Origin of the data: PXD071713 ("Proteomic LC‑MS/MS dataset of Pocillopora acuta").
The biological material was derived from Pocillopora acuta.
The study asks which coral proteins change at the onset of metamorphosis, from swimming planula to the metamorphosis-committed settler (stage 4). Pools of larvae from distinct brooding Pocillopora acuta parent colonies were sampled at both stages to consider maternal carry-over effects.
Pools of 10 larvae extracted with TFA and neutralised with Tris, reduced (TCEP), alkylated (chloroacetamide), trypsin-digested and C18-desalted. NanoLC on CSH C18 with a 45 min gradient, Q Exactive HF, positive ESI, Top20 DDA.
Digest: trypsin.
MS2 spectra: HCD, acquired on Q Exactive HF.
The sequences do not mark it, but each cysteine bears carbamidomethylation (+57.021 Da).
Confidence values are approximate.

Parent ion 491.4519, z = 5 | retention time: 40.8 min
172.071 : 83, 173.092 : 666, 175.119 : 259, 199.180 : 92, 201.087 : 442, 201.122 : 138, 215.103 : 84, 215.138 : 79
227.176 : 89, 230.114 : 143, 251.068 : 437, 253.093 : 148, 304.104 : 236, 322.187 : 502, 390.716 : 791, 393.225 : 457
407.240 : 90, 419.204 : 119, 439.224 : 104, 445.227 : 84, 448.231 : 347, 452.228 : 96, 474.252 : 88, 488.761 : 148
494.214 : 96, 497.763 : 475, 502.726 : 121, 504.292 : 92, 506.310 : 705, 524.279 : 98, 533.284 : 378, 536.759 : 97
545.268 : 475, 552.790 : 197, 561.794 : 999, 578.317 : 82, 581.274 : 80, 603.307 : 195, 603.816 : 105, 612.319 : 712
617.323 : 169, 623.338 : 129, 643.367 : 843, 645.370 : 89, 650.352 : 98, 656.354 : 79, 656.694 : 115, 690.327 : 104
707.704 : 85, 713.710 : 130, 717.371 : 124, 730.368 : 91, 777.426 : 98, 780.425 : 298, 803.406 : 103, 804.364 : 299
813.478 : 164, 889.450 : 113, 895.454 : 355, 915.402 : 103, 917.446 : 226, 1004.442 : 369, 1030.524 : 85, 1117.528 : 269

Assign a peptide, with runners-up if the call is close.
AENGDVFRDLLTGAVDHHIAFR, probability 0.99

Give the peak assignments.
172.071 [internal-NG]; 173.092 [a2]; 175.119 [y1]; 199.180 [internal-LL-28]; 201.087 [b2]; 215.103 [internal-DV]; 215.138 [internal-LT]; 227.176 [internal-LL]; 230.114 [internal-TGA]; 253.093 [internal-DH]; 322.187 [y2]; 390.716 [y6^2+]; 393.225 [y3]; 419.204 [internal-FRD]; 439.224 [y7-18^2+]; 448.231 [y7^2+]; 488.761 [y8-18^2+]; 494.214 [b9-17^2+]; 497.763 [y8^2+]; 502.726 [b9^2+]; 506.310 [y4]; 524.279 [y9-18^2+]; 533.284 [y9^2+]; 552.790 [y10-18^2+]; 561.794 [y10^2+]; 603.307 [y11-18^2+]; 612.319 [y11^2+]; 623.338 [y16^3+]; 643.367 [y5]; 656.354 [y17^3+]; 656.694 [y17^3+ 13C]; 713.710 [y19^3+]; 730.368 [b14^2+]; 780.425 [y6]; 895.454 [y7]; 1004.442 [b9]; 1117.528 [b10]

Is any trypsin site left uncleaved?
The number of missed sites is 1: after R8.

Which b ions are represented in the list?
b2, b9, b10 and b14.

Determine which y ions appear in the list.
y1, y2, y3, y4, y5, y6, y7, y8, y9, y10, y11, y16, y17 and y19.

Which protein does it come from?
Uncharacterized protein (PMEA_00012008, A0AAU9WU19, Pocillopora meandrina), residues 61 to 82 (shared; other genes: 1).